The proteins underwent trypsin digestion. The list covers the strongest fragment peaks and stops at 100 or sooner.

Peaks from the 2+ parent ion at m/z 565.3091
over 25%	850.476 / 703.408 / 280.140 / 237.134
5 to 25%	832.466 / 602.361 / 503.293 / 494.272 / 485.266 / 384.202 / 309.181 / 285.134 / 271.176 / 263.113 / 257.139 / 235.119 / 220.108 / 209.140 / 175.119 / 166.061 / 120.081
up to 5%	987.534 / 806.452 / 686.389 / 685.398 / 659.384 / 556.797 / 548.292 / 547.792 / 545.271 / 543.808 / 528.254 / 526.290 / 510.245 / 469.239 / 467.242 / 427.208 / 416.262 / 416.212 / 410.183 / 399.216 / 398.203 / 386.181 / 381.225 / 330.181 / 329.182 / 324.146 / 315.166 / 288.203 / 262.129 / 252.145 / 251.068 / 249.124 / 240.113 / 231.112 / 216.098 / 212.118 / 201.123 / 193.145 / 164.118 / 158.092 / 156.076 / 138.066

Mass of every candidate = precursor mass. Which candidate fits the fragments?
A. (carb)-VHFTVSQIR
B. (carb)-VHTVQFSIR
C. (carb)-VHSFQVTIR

Answer: A

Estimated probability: 85%
Assignments: 120.08: F immonium, 158.09: y1-NH3, 175.12: y1, 201.12: internal TV, 216.10: internal SQ, 231.11: internal FT-H2O, 249.12: internal FT, 252.15: a2, 257.14: internal HF-CO, 262.13: b2-H2O, 271.18: y2-NH3, 280.14: b2, 285.13: internal HF, 288.20: y2, 315.17: internal VSQ, 329.18: internal SQI, 386.18: internal HFT, 399.22: a3, 416.21: internal TVSQ, 416.26: y3, 427.21: b3, 485.27: y8-H2O^2, 494.27: y8^2, 503.29: y4, 510.25: b4-H2O, 528.25: b4, 556.80: p-NH3^2, 602.36: y5, 685.40: y6-H2O, 686.39: y6-NH3, 703.41: y6, 832.47: y7-H2O, 850.48: y7, 987.53: y8